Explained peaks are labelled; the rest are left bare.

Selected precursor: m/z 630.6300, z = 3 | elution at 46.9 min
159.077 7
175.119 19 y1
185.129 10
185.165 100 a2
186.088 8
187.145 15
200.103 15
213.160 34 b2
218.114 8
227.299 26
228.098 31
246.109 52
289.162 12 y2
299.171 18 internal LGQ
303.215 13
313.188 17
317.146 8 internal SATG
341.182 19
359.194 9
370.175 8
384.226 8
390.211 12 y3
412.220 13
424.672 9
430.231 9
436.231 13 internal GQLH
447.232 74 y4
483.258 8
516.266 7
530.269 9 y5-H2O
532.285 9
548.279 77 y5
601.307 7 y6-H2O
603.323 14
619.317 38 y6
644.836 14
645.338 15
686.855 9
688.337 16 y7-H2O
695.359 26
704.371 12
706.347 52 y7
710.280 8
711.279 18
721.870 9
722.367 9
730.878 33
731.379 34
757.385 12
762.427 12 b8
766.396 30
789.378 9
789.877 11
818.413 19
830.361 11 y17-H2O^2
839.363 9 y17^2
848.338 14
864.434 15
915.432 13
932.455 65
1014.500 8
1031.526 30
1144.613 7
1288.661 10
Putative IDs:
1. VLGQLHGGPSSC(triox)SATGTNR (prob. 85%)
Modified residues: trioxidation on C12
Elemental formula: C74H124N26O30S
Mass error: -0.8 ppm
Intensity explained: 41%
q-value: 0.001
Source protein: Protease 1 (P15636)
Observed mass: 1888.868 Da

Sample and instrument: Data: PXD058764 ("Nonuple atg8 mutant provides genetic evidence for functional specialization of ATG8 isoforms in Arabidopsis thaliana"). Derived from Arabidopsis thaliana. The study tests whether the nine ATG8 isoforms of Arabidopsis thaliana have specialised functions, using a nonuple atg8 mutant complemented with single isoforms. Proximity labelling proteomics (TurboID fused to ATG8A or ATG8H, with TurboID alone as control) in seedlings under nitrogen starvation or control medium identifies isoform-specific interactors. Experimental condition: strain: Col-0; material: seedlings, 7-day-old; extract: streptavidin pull-down of biotinylated proteins, on-bead trypsin digest. Protease for the digest: trypsin. How were the spectra acquired? On Orbitrap Exploris 480, using HCD.